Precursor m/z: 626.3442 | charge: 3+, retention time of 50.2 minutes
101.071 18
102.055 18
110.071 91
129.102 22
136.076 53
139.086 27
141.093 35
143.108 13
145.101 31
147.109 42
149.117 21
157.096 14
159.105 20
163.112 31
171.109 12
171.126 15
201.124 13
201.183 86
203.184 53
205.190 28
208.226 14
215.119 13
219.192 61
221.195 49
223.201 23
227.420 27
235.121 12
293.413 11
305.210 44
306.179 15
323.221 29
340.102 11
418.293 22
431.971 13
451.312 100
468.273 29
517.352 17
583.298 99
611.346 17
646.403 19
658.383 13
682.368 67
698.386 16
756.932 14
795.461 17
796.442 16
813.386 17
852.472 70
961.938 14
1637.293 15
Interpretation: (+304.21)-YDVLGVIDSC(+57.02)K(+304.21) (prob. 0.99)
Modifications: an iTRAQ 8-plex tag on the N-terminus, carbamidomethylation on C10 and an iTRAQ 8-plex tag on K11
Elemental formula: C69[13C]14H137N19[15N]2O25S
Monoisotopic mass: 1876.0226 Da
Error: -6.3 ppm
Matched intensity: 35%
Bond coverage: 8 of 10
Precursor neutral mass: 1876.011 Da
Stretches of unproven order: V6-D8
Ions assigned:
451.31: y1
583.30: b2
852.47: b5
682.37: b3
136.08: immonium Y
305.21: whole tag
468.27: b1
795.46: b4
611.35: y2
698.39: y3
306.18: y2++

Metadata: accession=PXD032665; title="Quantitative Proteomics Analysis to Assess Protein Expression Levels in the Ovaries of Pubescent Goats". The sample is from Capra hircus. Recorded for this sample: strain: Anhui white goat; material: ovary; itraq mix: prepubertal and pubertal ovaries. Peptides were produced with trypsin as the protease. These spectra were measured on Q Exactive HF.